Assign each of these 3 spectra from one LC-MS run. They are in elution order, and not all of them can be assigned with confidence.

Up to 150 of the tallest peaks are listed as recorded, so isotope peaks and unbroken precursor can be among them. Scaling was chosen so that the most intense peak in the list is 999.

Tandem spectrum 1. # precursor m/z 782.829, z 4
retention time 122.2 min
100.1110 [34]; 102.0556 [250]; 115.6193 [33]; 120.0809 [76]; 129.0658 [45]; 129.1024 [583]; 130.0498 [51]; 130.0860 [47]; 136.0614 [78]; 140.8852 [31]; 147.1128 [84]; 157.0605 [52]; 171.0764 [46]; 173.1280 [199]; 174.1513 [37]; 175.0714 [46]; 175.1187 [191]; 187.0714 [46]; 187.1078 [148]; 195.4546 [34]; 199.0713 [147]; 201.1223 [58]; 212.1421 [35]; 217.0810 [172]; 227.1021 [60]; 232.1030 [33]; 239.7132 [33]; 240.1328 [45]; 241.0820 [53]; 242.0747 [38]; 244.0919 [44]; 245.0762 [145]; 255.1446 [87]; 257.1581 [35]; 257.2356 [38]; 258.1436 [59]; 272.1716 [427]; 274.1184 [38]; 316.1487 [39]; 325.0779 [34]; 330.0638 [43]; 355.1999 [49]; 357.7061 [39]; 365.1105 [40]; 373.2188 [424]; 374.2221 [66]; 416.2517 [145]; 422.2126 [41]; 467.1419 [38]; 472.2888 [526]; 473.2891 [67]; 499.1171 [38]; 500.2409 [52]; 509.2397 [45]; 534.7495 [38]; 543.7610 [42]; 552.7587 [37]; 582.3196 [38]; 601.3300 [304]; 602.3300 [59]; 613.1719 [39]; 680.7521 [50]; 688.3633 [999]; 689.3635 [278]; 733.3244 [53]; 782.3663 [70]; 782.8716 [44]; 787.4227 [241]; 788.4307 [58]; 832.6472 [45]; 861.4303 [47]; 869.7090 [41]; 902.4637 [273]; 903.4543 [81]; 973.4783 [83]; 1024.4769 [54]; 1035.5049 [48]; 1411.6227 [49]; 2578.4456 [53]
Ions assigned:
y1 +R: 175.1187
y2 +P: 272.1716
y3 +T: 373.2188
y4 +V: 472.2888
y5 +E: 601.3300
y6 +S: 688.3633
y7 +V: 787.4227
y8 +D: 902.4637
b4: 416.2517
b5++ +P: 257.1581
b9: 861.4303
b11 +SS: 1035.5049
b15: 1411.6227
y2-NH3: 255.1446
b6-H2O: 582.3196
b9-H2O++: 422.2126
b11-H2O++: 509.2397
b12-H2O++: 552.7587
internal-SS-H2O: 157.0605
internal-VT-CO: 173.1280
internal-SS: 175.0714
internal-AD: 187.0714
internal-VS: 187.1078
internal-SE-H2O: 199.0713
internal-VT: 201.1223
internal-SE: 217.0810
internal-DE: 245.0762
internal-VSE: 316.1487
immonium E: 102.0556
y3 13C: 374.2221
y4 13C: 473.2891
y5 13C: 602.3300
y6 13C: 689.3635
y7 13C: 788.4307
Candidate: KVTSPSSSSSSSSSDSES[Phospho]DDEADVSEVTPR at M+2, 0.35; alternatively KVTSPSSSSSSSSSDS[Phospho]ESDDEADVSEVTPR at M+2, 0.25; alternatively KVTSPSSSSSSS[Phospho]SSDSESDDEADVSEVTPR at M+2, 0.10; alternatively KVTSPSSSSS[Phospho]SSSSDSESDDEADVSEVTPR at M+2, 0.05
The peaks do not settle the modification site.

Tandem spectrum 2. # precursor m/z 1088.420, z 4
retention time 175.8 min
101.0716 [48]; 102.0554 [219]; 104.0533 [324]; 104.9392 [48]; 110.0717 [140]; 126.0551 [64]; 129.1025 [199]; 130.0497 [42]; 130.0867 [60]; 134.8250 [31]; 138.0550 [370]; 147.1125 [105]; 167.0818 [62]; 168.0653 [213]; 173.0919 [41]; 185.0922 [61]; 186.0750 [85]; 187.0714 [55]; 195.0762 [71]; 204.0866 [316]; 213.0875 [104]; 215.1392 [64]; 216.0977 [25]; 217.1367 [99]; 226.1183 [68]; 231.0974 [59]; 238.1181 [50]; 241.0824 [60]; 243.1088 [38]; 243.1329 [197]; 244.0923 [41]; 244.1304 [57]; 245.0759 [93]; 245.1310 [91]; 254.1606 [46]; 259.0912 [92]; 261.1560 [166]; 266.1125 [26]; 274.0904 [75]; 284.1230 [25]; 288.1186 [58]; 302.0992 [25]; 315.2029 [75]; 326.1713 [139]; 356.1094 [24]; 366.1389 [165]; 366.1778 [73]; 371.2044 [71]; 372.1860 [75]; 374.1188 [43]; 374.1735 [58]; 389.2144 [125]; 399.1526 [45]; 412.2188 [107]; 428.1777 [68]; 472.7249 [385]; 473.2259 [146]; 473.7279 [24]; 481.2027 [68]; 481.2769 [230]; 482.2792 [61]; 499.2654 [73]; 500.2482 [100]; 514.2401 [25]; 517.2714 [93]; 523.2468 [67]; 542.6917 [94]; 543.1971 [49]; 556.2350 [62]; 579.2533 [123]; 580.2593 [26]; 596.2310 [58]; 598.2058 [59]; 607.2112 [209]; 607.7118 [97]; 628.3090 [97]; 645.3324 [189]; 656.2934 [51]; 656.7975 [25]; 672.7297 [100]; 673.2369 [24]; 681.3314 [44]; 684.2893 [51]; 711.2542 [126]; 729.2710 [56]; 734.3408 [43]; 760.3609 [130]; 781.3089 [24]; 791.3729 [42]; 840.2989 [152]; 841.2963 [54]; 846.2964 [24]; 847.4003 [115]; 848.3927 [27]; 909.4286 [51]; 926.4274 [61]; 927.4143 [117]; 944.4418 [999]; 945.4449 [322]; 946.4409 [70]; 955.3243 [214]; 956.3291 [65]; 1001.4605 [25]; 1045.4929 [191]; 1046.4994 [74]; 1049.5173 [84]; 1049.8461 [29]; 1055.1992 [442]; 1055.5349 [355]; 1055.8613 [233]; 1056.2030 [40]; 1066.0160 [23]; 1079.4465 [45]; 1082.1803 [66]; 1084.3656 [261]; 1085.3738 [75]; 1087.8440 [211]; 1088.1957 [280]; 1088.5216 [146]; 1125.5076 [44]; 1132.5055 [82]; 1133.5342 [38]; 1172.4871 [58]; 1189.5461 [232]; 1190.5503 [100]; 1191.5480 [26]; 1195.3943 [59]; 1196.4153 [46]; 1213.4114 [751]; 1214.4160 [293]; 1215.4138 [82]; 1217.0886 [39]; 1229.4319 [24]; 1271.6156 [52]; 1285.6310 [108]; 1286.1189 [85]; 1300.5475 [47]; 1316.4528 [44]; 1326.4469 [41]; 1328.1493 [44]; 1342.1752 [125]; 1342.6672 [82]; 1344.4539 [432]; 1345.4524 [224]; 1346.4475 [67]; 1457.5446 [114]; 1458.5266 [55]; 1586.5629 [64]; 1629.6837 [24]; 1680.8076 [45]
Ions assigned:
y1 +K: 147.1125
y2 +N: 261.1560
y3 +Q: 389.2144
y4 +Q: 517.2714
y5 +Q: 645.3324
y6 +D: 760.3609
y7 +S: 847.4003
y8 +P: 944.4418
y8++: 472.7249
y9 +T: 1045.4929
y9++: 523.2468
y11 +GS: 1189.5461
b3 +DLH: 366.1778
b4 +D: 481.2027
b5 +D: 596.2310
b6 +D: 711.2542
b7 +E: 840.2989
b8 +D: 955.3243
b9 +E: 1084.3656
b9++: 542.6917
b10 +E: 1213.4114
b10++: 607.2112
b11 +M: 1344.4539
b11++: 672.7297
b12 +L: 1457.5446
b12++: 729.2710
b13 +E: 1586.5629
y1-H2O: 129.1025
y1-NH3: 130.0867
y2-NH3: 244.1304
y3-H2O: 371.2044
y3-NH3: 372.1860
y4-H2O: 499.2654
y4-NH3: 500.2482
y5-NH3: 628.3090
y8-H2O: 926.4274
y8-NH3: 927.4143
y9-H2O++: 514.2401
b10-H2O: 1195.3943
b10-H2O++: 598.2058
b11-H2O: 1326.4469
a11: 1316.4528
internal-PS-H2O: 167.0818
internal-TA: 173.0919
internal-PS: 185.0922
internal-AD: 187.0714
internal-ET-H2O: 213.0875
internal-LE-CO: 215.1392
internal-NT: 216.0977
internal-ML-CO: 217.1367
internal-ET: 231.0974
internal-EE-H2O: 241.0824
internal-NQ: 243.1088
internal-LE: 243.1329
internal-DQ: 244.0923
internal-DE: 245.0759
internal-ML: 245.1310
internal-EE: 259.0912
internal-TAD: 288.1186
internal-DGE: 302.0992
internal-EDE-H2O: 356.1094
internal-EDE: 374.1188
internal-EML: 374.1735
internal-PSDQ: 428.1777
internal-PSDQQ: 556.2350
internal-PSDQQQ: 684.2893
immonium Q: 101.0716
immonium E: 102.0554
immonium M: 104.0533
immonium H: 110.0717
y8++ 13C: 473.2259
y8++ 13C2: 473.7279
b9++ 13C: 543.1971
b10++ 13C: 607.7118
b11++ 13C: 673.2369
b7 13C: 841.2963
y8 13C: 945.4449
y8 13C2: 946.4409
b8 13C: 956.3291
y9 13C: 1046.4994
b9 13C: 1085.3738
y11 13C: 1190.5503
y11 13C2: 1191.5480
b10 13C: 1214.4160
b10 13C2: 1215.4138
b11 13C: 1345.4524
b11 13C2: 1346.4475
Candidate: DLHDDDEDEEMLETADGES[Phospho]MNTEESNQGSTPSDQQQNK at M+2, 0.35; alternatively DLHDDDEDEEMLETADGESMNTEES[Phospho]NQGSTPSDQQQNK at M+2, 0.25; alternatively DLHDDDEDEEMLET[Phospho]ADGESMNTEESNQGSTPSDQQQNK at M+2, 0.20; alternatively DLHDDDEDEEMLETADGESMNT[Phospho]EESNQGSTPSDQQQNK at M+2, 0.10
The peaks do not settle the modification site.

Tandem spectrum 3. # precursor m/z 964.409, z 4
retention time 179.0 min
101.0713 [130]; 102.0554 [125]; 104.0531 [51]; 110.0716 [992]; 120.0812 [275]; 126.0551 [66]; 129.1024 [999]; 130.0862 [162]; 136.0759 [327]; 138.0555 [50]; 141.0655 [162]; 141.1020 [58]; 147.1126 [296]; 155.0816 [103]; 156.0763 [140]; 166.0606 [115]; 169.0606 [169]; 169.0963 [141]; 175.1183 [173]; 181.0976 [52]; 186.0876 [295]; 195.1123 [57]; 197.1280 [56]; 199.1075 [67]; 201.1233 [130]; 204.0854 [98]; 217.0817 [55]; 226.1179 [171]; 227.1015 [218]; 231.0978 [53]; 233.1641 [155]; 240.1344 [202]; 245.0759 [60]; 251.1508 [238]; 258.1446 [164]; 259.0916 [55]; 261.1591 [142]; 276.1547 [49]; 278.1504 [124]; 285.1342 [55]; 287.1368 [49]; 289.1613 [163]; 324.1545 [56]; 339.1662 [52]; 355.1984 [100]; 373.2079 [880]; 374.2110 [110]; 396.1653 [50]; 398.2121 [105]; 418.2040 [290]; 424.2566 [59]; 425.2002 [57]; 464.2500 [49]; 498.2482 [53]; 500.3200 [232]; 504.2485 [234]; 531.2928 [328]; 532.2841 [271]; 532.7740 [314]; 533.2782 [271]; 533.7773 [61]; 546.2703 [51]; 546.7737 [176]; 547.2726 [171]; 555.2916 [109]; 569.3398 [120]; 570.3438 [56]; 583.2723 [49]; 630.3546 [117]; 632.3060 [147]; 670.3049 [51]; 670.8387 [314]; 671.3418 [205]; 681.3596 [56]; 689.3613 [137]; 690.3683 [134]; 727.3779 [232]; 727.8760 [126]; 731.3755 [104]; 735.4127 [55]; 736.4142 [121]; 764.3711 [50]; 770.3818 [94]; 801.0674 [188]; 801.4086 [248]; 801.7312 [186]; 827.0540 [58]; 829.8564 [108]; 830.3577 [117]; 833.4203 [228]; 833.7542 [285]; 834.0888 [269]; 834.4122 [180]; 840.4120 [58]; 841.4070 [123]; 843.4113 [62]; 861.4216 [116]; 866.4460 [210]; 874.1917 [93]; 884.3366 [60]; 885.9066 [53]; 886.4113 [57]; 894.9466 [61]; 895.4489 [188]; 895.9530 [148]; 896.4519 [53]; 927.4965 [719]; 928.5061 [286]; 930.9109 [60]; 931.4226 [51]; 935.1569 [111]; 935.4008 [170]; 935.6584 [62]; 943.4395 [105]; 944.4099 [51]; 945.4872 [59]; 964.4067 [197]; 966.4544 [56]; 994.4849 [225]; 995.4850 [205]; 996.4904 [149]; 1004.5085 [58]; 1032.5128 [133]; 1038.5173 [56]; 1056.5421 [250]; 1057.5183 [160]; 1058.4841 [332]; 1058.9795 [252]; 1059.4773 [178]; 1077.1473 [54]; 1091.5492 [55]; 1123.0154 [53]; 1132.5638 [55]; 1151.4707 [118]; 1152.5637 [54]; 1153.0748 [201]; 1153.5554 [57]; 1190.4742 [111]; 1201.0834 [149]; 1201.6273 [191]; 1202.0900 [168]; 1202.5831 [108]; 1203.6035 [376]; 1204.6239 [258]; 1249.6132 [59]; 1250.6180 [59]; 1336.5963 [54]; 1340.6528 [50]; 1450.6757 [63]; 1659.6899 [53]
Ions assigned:
y1 +K: 147.1126
y2 +E: 276.1547
y3 +P: 373.2079
y4 +M: 504.2485
y5 +Q: 632.3060
y6 +V: 731.3755
y8 +PV: 927.4965
y8++: 464.2500
y9 +E: 1056.5421
y10 +F: 1203.6035
y11 +H: 1340.6528
y11++: 670.8387
y12++ +I: 727.3779
y16++: 943.4395
y18++ +TE: 1058.4841
b2 +AN: 186.0876
b3 +T: 287.1368
y1-H2O: 129.1024
y1-NH3: 130.0862
y2-H2O: 258.1446
y3-H2O: 355.1984
y9-H2O: 1038.5173
b2-NH3: 169.0606
b17-H3PO4++: 935.4008
internal-PVVQ: 424.2566
internal-PVVQM: 555.2916
immonium Q: 101.0713
immonium E: 102.0554
immonium M: 104.0531
immonium H: 110.0716
immonium F: 120.0812
immonium Y: 136.0759
y3 13C: 374.2110
y11++ 13C: 671.3418
y12++ 13C: 727.8760
y8 13C: 928.5061
y18++ 13C: 1058.9795
y18++ 13C2: 1059.4773
Candidate: ANTS[Phospho]GDFEKDDDAYKTEDSDDIHFEPVVQMPEK at M+2, 0.55; alternatively ANT[Phospho]SGDFEKDDDAYKTEDSDDIHFEPVVQMPEK at M+2, 0.30
The peaks do not settle the modification site.

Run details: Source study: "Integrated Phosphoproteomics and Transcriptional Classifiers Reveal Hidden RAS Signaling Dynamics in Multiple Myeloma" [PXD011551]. Biological source: Homo sapiens. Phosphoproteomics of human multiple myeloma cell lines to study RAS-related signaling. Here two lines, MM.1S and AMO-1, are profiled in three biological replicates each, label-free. The sample: health: multiple myeloma; strain: AMO-1; extract: phosphopeptide enrichment (Fe3+-IMAC). Digestion enzyme: trypsin. These are HCD spectra acquired on Q Exactive Plus.